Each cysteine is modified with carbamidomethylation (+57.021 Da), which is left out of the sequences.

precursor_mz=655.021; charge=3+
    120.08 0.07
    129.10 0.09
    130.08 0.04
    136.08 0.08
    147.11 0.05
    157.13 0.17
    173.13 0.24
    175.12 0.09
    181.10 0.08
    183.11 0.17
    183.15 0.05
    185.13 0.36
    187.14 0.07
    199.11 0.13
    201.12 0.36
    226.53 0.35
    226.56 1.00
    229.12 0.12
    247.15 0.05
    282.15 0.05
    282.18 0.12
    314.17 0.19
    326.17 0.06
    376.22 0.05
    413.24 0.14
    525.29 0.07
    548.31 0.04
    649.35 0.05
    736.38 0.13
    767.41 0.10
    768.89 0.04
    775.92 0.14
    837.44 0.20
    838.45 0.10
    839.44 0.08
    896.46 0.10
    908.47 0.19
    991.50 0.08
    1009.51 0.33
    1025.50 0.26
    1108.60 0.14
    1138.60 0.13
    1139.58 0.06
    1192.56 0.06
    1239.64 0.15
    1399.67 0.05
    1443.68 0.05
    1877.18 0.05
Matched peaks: 157.13 -> a2; 175.12 -> y1; 185.13 -> b2; 314.17 -> b3; 326.17 -> int. EVP; 413.24 -> b4; 525.29 -> y5; 649.35 -> precursor-NH3+++; 775.92 -> y14++; 896.46 -> y8; 1025.50 -> y9; 1239.64 -> y11
Peptide call: LAEVPTITIEEIEAHAAR [0.99]
PTMs: none
Elemental formula: C86H143N23O29
Calculated monoisotopic mass: 1962.0422 Da
Cleavages seen: 8 of 17
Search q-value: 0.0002
Protein match: Insulin-degrading enzyme (FOMPIDRAFT_70874, S8E2K7)
Residues: 676-693
Measured neutral mass: 1962.041 Da
Stretches of unproven order: L1-A2, P5-I7, T8-I9, E11-E13, A14-A17

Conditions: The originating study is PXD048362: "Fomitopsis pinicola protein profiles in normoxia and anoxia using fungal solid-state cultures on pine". In terms of species, the sample is from Fomitopsis pinicola. Enzyme used for proteolysis: trypsin. Run on Orbitrap Exploris 480.